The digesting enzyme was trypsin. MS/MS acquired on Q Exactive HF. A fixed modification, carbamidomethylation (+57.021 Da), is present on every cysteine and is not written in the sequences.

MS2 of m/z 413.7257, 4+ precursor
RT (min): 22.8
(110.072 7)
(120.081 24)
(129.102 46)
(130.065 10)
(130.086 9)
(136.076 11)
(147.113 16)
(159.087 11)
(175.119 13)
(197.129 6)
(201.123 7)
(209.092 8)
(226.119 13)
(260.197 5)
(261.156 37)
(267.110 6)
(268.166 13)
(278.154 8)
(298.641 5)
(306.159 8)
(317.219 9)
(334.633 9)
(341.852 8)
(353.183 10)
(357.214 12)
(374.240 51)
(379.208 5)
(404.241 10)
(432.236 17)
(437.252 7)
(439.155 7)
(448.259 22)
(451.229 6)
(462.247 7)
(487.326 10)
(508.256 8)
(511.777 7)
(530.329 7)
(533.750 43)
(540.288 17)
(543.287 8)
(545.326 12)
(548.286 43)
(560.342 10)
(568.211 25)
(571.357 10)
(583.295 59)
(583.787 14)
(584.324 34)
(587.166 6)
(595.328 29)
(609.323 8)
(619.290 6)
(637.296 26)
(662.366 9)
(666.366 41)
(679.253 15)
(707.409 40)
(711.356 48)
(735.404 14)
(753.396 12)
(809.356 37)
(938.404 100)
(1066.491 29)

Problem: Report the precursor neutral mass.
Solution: Neutral mass = 4 × (m/z − 1.00728) = 1650.874 Da.

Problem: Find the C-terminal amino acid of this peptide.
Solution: K, that is, lysine.

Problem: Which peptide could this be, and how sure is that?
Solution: VKEIQHEWDLLNK, probability 0.99

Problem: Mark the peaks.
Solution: 147.113 y1 +K; 261.156 y2 +N; 374.240 y3 +L; 487.326 y4 +L; 357.214 b3 +VKE; 753.396 b12²⁺; 129.102 y1-H2O; 130.086 y1-NH3; 110.072 immonium H

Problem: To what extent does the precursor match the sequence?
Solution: Expected m/z 413.7255; deviation +0.4 ppm.

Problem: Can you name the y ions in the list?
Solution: y1, y2, y3 and y4.

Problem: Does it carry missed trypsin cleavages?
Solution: Total missed: 1 (after K2).

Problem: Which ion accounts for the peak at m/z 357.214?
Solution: You are looking at b3 at m/z 357.214, which corresponds to the first 3 residues (VKE), charge 1+.